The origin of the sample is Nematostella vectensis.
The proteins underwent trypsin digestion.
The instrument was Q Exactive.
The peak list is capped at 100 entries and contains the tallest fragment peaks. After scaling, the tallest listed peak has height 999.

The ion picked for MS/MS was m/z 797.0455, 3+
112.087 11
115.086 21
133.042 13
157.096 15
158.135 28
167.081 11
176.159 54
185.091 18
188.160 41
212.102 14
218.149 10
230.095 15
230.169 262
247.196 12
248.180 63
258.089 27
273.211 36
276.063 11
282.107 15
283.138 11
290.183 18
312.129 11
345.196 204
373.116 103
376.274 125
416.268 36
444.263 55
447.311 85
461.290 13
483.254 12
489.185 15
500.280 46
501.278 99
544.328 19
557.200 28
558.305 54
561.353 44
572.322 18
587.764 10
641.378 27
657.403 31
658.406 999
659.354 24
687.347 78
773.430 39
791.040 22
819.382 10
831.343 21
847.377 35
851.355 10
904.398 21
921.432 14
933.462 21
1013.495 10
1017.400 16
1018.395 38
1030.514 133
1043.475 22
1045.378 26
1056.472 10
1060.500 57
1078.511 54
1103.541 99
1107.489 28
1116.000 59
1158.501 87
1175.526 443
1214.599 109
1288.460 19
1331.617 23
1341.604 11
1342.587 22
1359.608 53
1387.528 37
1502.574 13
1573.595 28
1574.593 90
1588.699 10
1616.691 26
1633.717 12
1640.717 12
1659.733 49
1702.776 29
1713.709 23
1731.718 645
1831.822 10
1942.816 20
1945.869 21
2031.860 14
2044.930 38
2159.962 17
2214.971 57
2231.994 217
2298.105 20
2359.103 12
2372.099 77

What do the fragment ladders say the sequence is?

The precursor m/z of 797.0455 at charge 3+ translates to a neutral mass of 2388.115 Da.

From a start of water plus a proton (19.018), the y ions read from the C-terminal end:
y1 376.274: +357.256 = K(+229.16)
y2 447.311: +71.037 = A
y3 561.353: +114.042 = N
y4 658.406: +97.053 = P
y5 773.430: +115.024 = D
y6 933.462: +160.032 = C(+57.02)
y7 1030.514: +97.052 = P
y9 1214.599: +184.085 = a gap (could be P + S, in either order)
y? 1702.776: +488.177 = a gap (residues unknown)
y? 1831.822: +129.046 = E
y? 1945.869: +114.047 = N
y? 2044.930: +99.061 = V
From the last y ion to the intact peptide (MH+): 344.19 = D with the terminal +229.16

b series, N-terminal end first, starting from the mass of a proton (1.007):
b1 345.196: +344.189 = D with the terminal +229.16
b2 444.263: +99.067 = V
b3 558.305: +114.042 = N
b4 687.347: +129.042 = E
b5 847.377: +160.030 = C(+57.02)
b6 904.398: +57.021 = G
b7 1060.500: +156.102 = R
b8 1175.526: +115.026 = D
b10 1359.608: +184.082 = a gap (could be P + S, in either order)
b12 1616.691: +257.083 = a gap (could be C(+57.02) + P, or E + Q, in either order)
b13 1731.718: +115.027 = D
b15 1942.816: +211.098 = a gap (could be N + P, in either order)
Gap from the last b ion to MH+ - H2O: 428.30 = a gap (could be A + K(+229.16), in either order)

That gives (tmt)-DVNEC(cam)GRD{184.082}PC(cam)DPNAK(tmt); these steps do not settle the rest.

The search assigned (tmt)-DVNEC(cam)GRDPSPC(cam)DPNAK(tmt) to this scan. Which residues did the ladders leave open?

PS weighs 184.085, for the gap of 184.082.
The whole peptide comes to 2388.120 Da, against 2388.115 measured.

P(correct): 0.99
Matched peaks: 376.274: y1 | 447.311: y2 | 561.353: y3 | 658.406: y4 | 773.430: y5 | 933.462: y6 | 1030.514: y7 | 1214.599: y9 | 1702.776: y13 | 1831.822: y14 | 1945.869: y15 | 2044.930: y16 | 345.196: b1 | 444.263: b2 | 558.305: b3 | 687.347: b4 | 847.377: b5 | 904.398: b6 | 1060.500: b7 | 1175.526: b8 | 1359.608: b10 | 1616.691: b12 | 1731.718: b13 | 1942.816: b15 | 544.328: y3-NH3 | 641.378: y4-NH3 | 1013.495: y7-NH3 | 1043.475: b7-NH3 | 1158.501: b8-NH3 | 1341.604: b10-H2O | 1342.587: b10-NH3 | 1713.709: b13-H2O | 416.268: a2 | 659.354: a4 | 819.382: a5 | 1331.617: a10 | 1588.699: a12 | 791.040: precursor-H2O^3 | 157.096: int PS-CO | 167.081: int PS-H2O | 185.091: int PS | 212.102: int PN | 230.095: int PC(cam)-CO | 258.089: int PC(cam) | 276.063: int C(cam)D | 283.138: int PNA | 373.116: int PC(cam)D | 489.185: int C(cam)GRD | 557.200: int PSPC(cam)D | 112.087: immonium R-NH3 | 133.042: immonium C(cam) | 230.169: tag ion